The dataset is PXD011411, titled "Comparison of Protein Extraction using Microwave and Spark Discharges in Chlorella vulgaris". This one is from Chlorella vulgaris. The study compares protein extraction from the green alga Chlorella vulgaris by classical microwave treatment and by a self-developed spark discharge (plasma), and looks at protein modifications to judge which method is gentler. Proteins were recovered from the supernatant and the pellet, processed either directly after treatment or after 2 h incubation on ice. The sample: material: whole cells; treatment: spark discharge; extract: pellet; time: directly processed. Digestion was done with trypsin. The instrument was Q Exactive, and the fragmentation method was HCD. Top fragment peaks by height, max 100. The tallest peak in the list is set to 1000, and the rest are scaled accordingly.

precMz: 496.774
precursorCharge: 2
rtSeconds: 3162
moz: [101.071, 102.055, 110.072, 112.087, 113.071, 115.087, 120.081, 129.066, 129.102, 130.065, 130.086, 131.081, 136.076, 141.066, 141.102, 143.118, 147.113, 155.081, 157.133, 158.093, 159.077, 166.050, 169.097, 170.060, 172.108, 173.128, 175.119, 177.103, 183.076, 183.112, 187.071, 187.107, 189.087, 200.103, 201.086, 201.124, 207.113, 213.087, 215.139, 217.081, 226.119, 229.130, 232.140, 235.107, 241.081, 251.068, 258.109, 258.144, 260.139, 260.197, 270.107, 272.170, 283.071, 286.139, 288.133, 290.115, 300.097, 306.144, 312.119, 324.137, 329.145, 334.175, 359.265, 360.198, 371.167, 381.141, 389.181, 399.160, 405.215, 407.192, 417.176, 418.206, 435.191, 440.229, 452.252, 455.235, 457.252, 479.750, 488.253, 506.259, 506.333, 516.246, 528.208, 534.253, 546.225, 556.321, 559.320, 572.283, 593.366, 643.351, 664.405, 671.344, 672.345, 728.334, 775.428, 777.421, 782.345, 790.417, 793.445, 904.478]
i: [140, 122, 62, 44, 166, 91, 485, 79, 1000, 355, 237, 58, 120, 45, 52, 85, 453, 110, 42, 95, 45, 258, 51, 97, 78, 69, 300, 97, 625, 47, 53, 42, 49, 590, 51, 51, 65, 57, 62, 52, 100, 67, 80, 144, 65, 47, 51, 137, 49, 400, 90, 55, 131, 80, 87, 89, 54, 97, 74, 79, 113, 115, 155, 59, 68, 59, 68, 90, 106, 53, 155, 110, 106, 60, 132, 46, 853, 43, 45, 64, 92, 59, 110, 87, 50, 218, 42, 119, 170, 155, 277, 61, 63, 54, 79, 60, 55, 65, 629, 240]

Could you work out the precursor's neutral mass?
Using (m/z − 1.00728) × 2, the mass is 991.533 Da.

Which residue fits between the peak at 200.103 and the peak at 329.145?
The distance between the peaks is 129.042, which fits the residue mass of glutamate (E), 129.043.

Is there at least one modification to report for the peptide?
No modifications to list.

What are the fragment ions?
{"y1 +K": 147.113, "y2 +L": 260.197, "y3 +V": 359.265, "y4 +F": 506.333, "y5 +S": 593.366, "y6 +A": 664.405, "y7 +E": 793.445, "b2 +AQ": 200.103, "b3 +E": 329.145, "y1-H2O": 129.102, "y1-NH3": 130.086, "y7-H2O": 775.428, "y8-NH3": 904.478, "y8-H2O(2+)": 452.252, "b2-NH3": 183.076, "b3-NH3": 312.119, "a2": 172.108, "int ASF-H2O": 288.133, "int ASF": 306.144, "int SFV": 334.175, "int ASFV": 405.215, "immonium Q": 101.071, "immonium E": 102.055, "immonium F": 120.081}

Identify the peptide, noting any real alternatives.
* AQEASFVLK [99%]